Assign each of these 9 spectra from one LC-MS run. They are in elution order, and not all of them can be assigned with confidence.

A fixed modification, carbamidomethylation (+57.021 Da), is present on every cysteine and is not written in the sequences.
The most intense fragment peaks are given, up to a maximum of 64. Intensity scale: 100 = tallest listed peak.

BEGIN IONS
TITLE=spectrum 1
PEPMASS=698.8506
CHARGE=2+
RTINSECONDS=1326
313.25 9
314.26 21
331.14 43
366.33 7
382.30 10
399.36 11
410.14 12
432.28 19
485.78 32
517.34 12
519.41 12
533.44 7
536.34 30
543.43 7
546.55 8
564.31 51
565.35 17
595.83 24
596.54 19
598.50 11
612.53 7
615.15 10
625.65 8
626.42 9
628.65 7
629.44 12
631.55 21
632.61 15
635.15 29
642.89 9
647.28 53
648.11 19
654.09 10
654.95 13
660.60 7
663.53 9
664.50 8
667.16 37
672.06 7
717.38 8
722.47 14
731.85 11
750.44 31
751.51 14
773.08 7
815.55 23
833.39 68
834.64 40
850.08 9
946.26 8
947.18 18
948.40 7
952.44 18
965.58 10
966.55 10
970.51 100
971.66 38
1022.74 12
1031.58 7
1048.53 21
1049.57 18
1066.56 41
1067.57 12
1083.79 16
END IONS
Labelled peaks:
331.14  y3 +PSK
432.28  y4 +T
647.28  y6 +SQ
833.39  y7 +W
970.51  y8 +H
485.78  y8 2+
663.53  y12 2+
314.26  b4
564.31  b6 +IH
750.44  b7 +W
965.58  b9 +SQ
1066.56  b10 +T
313.25  y3-H2O
543.43  y5-NH3
533.44  y9-H2O 2+
410.14  b5-NH3
1048.53  b10-H2O
399.36  a5
565.35  b6 13C
648.11  y6 13C
751.51  b7 13C
971.66  y8 13C
1049.57  b10-H2O 13C
1067.57  b10 13C
Best match: AGGQIHWSQTPSK
Assignment confidence: 99%
Lower-ranked matches: none found
Molecular formula: C61H93N19O19 | Monoisotopic mass: 1395.6895 Da | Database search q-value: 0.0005

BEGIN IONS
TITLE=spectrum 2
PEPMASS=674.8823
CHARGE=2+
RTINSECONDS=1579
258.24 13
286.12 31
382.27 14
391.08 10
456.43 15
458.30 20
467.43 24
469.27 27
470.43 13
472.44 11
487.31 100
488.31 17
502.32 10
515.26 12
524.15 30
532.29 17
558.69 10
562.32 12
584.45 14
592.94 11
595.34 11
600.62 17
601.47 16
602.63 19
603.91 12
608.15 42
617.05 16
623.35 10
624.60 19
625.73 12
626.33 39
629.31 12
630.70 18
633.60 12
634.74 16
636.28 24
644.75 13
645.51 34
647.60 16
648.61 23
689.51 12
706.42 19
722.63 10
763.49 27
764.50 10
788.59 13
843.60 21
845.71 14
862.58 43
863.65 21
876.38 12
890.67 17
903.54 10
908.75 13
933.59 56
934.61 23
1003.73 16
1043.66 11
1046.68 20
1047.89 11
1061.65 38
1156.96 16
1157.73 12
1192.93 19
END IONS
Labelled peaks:
487.31  y5
532.29  y10 2+
286.12  b2 +VW
456.43  b4 +IG
706.42  b6 +LH
862.58  b7 +R
469.27  y5-H2O
626.33  y6-NH3
258.24  a2
488.31  y5 13C
863.65  b7 13C
Best match: VWIGLHRPAGSR
Assignment confidence: 99%
Lower-ranked matches: none found
Molecular formula: C61H97N21O14 | Monoisotopic mass: 1347.7524 Da | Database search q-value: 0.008

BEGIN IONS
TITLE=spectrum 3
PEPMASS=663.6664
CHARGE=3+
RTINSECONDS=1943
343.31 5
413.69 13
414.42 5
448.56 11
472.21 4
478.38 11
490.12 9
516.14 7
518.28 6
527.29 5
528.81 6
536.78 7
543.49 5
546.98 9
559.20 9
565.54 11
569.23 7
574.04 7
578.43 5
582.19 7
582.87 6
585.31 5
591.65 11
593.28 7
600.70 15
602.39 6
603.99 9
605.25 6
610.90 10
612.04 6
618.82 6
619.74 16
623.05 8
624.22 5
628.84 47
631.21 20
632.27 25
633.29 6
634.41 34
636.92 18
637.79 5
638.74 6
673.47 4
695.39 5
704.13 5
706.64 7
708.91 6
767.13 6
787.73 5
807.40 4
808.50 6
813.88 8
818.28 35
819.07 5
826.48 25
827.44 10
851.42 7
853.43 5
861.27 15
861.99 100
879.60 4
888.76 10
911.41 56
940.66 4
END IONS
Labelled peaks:
343.31  y3 +PVK
472.21  y4 +E
559.20  y5 +S
826.48  y8 +PGI
413.69  y8 2+
940.66  y9 +N
632.27  y11 2+ +YC
818.28  y14 2+ +TNR
911.41  y16 2+ +VS
631.21  b11 2+
808.50  y8-H2O
827.44  y8 13C
Best match: APVSTNRYCNPGISEPVK
Assignment confidence: 99%
Lower-ranked matches: none found
Molecular formula: C85H137N25O28S | Monoisotopic mass: 1987.9786 Da | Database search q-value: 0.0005

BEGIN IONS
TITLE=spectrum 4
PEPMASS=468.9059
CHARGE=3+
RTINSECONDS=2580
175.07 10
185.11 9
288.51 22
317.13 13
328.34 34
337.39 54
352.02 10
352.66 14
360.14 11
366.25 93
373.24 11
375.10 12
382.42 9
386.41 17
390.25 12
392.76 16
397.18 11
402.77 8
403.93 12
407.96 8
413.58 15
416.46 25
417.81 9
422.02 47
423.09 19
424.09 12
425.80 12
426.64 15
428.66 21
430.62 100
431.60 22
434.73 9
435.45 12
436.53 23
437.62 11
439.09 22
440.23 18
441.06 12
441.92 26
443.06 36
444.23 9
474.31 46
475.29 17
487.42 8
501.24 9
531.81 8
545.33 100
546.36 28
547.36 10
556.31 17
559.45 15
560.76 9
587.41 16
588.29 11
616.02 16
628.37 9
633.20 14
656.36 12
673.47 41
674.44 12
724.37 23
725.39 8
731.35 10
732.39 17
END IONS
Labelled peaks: none
Best match: unassigned

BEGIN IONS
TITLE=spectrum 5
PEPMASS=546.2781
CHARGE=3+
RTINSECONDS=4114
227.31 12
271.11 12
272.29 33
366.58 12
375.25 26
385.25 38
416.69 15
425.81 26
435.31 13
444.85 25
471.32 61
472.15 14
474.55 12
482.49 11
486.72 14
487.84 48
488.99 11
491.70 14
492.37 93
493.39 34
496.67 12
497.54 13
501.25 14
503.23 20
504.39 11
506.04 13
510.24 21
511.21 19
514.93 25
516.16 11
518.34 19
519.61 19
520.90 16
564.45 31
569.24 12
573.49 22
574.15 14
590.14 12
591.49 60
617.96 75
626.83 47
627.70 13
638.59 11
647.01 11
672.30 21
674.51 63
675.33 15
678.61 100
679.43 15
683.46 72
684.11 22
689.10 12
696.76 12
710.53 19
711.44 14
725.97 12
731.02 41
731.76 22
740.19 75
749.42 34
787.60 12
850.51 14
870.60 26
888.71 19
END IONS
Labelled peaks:
375.25  y3 +SLR
749.42  y6 +MNE
591.49  y10 2+
672.30  b6
444.85  b8 2+ +ES
510.24  b9 2+ +M
731.76  b13 2+
271.11  y2-NH3
Best match: TKLLESESMNESLR
Assignment confidence: 90%
Lower-ranked matches: none found
Molecular formula: C67H117N19O26S | Monoisotopic mass: 1635.8138 Da | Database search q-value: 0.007

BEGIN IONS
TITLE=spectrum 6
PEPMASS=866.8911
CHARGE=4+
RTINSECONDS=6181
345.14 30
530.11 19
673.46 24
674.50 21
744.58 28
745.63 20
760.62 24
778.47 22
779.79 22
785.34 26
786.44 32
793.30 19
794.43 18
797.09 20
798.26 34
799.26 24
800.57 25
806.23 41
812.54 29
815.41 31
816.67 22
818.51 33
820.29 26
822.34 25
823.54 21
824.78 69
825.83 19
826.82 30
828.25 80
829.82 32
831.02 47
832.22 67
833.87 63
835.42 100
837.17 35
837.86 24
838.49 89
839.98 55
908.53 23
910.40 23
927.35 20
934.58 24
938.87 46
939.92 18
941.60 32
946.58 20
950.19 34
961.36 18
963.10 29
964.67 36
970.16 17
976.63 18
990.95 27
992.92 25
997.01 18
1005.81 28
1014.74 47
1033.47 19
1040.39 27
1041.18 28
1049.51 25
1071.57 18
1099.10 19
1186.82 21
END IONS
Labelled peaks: none
Best match: no peptide assigned

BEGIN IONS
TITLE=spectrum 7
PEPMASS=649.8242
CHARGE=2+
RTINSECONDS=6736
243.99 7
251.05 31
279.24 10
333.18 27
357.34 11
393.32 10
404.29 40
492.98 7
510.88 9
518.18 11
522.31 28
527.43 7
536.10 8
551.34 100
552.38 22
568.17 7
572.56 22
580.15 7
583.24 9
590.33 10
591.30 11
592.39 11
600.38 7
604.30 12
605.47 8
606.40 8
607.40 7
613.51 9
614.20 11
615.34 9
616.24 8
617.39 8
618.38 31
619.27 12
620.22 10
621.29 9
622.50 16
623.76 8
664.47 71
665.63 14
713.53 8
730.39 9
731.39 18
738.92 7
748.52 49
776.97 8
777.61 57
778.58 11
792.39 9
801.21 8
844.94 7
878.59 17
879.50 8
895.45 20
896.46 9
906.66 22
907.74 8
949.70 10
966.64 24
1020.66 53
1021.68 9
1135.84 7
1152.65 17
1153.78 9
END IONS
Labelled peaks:
404.29  y3 +AWK
551.34  y4 +F
664.47  y5 +L
777.61  y6 +L
906.66  y7 +E
1020.66  y8 +N
510.88  y8 2+
279.24  b2 +DY
393.32  b3 +N
522.31  b4 +E
748.52  b6 +LL
895.45  b7 +F
966.64  b8 +A
1152.65  b9 +W
617.39  b5-H2O
618.38  b5-NH3
730.39  b6-H2O
731.39  b6-NH3
878.59  b7-NH3
251.05  a2
333.18  y2 or y5 2+
552.38  y4 13C
619.27  b5-NH3 13C
665.63  y5 13C
778.58  y6 13C
879.50  b7-NH3 13C
896.46  b7 13C
907.74  y7 13C
1021.68  y8 13C
1153.78  b9 13C
Best match: DYNELLFAWK
Assignment confidence: 99%
Lower-ranked matches: none found
Molecular formula: C63H87N13O17 | Monoisotopic mass: 1297.6343 Da | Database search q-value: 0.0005

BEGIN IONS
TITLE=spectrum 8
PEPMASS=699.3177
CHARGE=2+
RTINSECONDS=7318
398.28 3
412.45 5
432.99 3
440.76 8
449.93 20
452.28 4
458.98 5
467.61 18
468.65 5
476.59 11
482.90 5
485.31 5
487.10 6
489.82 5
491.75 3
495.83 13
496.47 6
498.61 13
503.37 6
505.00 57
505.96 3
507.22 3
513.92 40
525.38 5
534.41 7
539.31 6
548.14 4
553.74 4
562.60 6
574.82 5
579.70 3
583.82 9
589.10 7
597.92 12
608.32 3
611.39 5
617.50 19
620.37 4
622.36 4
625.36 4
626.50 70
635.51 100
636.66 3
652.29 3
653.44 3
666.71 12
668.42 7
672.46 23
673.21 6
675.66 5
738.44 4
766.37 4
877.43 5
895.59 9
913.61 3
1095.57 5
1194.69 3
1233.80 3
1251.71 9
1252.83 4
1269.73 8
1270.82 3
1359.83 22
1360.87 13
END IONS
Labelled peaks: none
Best match: no confident match

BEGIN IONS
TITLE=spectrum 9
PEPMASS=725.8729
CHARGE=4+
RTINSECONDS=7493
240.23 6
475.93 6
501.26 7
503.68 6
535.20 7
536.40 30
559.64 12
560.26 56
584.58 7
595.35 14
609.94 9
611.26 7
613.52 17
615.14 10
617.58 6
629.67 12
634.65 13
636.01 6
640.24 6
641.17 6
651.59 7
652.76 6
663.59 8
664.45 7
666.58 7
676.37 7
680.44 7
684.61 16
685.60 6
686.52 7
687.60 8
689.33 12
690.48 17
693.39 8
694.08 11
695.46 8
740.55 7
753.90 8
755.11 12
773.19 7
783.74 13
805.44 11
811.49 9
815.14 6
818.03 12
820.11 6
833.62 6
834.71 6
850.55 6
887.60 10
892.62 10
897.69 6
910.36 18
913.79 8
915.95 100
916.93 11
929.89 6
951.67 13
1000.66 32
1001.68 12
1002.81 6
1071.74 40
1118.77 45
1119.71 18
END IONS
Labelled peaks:
617.58  y5
475.93  y7 2+ +WM(+15.99)
1118.77  y9 +PA
560.26  y9 2+
740.55  b7
887.60  b8 +F
1000.66  b9 +L
1071.74  b10 +A
634.65  b12 2+ +PV
833.62  b15-H2O 2+
1001.68  b9 13C
1119.71  y9 13C
Best match: AALLEELFLAPVCQQVPAWM(+15.99)DDVLR
Assignment confidence: 90%
Lower-ranked matches: none found
Molecular formula: C131H206N32O38S2 | Monoisotopic mass: 2899.4612 Da | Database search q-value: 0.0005

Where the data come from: The specimen is from Gallus gallus. The study asks how the proteome of the hen egg vitelline membrane changes during 28 days of egg storage at 4 °C and at 20 °C. Membranes from freshly laid eggs and from stored eggs were pooled (six pools of four eggs per condition) and analysed by label-free GeLC-MS/MS in technical triplicate. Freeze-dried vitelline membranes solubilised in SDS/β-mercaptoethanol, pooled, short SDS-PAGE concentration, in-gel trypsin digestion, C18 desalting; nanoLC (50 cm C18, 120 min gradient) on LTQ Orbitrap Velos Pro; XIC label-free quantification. Conditions of this sample: strain: Lohmann Tradition laying hens; material: egg vitelline membrane; time: 28 days storage; treatment: storage at 4 °C. Proteins were digested with trypsin. The data come from LTQ Orbitrap Velos. Low-resolution MS/MS; allow 0.5 m/z on fragment masses.